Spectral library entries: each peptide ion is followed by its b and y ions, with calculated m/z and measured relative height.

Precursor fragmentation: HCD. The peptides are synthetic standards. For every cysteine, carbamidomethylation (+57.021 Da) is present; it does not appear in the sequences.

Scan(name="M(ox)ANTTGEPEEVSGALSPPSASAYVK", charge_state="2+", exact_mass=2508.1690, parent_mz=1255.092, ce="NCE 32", mzs=[919.488,1006.520,219.080,1334.695,1788.901,333.123,567.314,721.282,1119.604,822.436,1247.663,434.170,480.282,1433.763,1190.642,638.351,409.245,246.181,1076.420,147.113,592.240,1562.806,1175.489,535.218,1974.965,725.383], intensities=[1.00,0.30,0.16,0.14,0.11,0.11,0.10,0.09,0.08,0.08,0.08,0.08,0.05,0.05,0.04,0.04,0.04,0.03,0.03,0.03,0.03,0.02,0.02,0.02,0.02,0.02], ion=["y9","y10","b2","y14","y18","b3","y5","b7","y11","y8","y13","b4","y4","y15","y12","y6","y3","y2","b10","y1","b6","y16","b11","b5","y20","y7"])

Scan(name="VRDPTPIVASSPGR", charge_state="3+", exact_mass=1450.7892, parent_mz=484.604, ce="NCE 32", mzs=[574.294,673.363,503.257,569.304,779.441,333.682,416.225,329.193,175.119,371.204,541.304,786.447,878.509,390.224,442.253,439.758,468.257,285.156,883.500,165.100,256.177,232.140,208.616,666.357,639.346,949.547,475.277], intensities=[1.00,0.77,0.74,0.70,0.70,0.23,0.23,0.22,0.15,0.12,0.10,0.09,0.08,0.07,0.05,0.05,0.04,0.04,0.03,0.03,0.02,0.02,0.01,0.01,0.01,0.01,0.01], ion=["y6","y7","y5","b5","b7","b6²⁺","y4","y3","y1","b3","y11²⁺","y8","b8","b7²⁺","y9²⁺","b8²⁺","b4","b5²⁺","y9","y3²⁺","b2","y2","y4²⁺","b6","b13²⁺","b9","b9²⁺"])

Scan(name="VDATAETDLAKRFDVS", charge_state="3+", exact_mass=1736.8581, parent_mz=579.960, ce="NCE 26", mzs=[762.389,819.902,215.103,676.346,726.870,640.828,286.140,576.306,709.867,767.381,387.187,468.269,623.315,822.447,751.410,1151.605,935.531,1050.558,106.050,525.783,458.225,1280.648,1351.685,467.214,411.727,312.161,376.208], intensities=[1.00,0.74,0.43,0.42,0.39,0.11,0.08,0.05,0.03,0.03,0.03,0.02,0.02,0.02,0.02,0.01,0.01,0.01,0.01,0.01,0.01,0.01,0.01,0.01,0.01,0.01,0.01], ion=["y14²⁺","y15²⁺","b2","y12²⁺","y13²⁺","y11²⁺","b3","y10²⁺","b13²⁺","b14²⁺","b4","y8²⁺","y5","y7","y6","y10","y8","y9","y1","y9²⁺","b5","y11","y12","y4","y7²⁺","y5²⁺","y6²⁺"])

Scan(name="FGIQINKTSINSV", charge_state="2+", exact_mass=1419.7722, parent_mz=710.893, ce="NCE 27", mzs=[862.463,975.547,446.240,1103.605,205.118,1102.625,319.161,652.354,318.181,559.324,608.838,608.848,989.541,205.097,1216.668,1216.690,748.420,902.509,673.367,552.306,620.325,801.462,118.086,495.274,432.245,519.277,1273.711,551.816], intensities=[1.00,0.85,0.84,0.71,0.70,0.60,0.54,0.48,0.47,0.43,0.40,0.40,0.38,0.33,0.25,0.25,0.21,0.19,0.19,0.13,0.10,0.10,0.09,0.08,0.07,0.06,0.03,0.03], ion=["y8","y9","b4","y10","y2","b10","y3","b12²⁺","b3","b5","b11²⁺","y11²⁺","b9","b2","b11","y11","y7","b8","b6","y10²⁺","y6","b7","y1","b9²⁺","y4","y5","y12","b10²⁺"])

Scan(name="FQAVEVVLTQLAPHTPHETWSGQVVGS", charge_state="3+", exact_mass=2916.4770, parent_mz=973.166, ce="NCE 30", mzs=[276.134,347.171,446.240,1618.761,575.282,1236.630,262.140,1321.682,674.351,1279.145,773.419,1328.680,1283.601,1016.498,1689.798,1172.108,1299.731,809.884,819.400,163.071], intensities=[1.00,0.66,0.17,0.12,0.10,0.08,0.08,0.07,0.05,0.05,0.04,0.04,0.04,0.04,0.04,0.03,0.03,0.03,0.03,0.03], ion=["b2","b3","b4","y15","b5","y23²⁺","y3","y25²⁺","b6","b23²⁺","b7","b24²⁺","y12","y19²⁺","y16","y22²⁺","b12","y15²⁺","y8","y2"])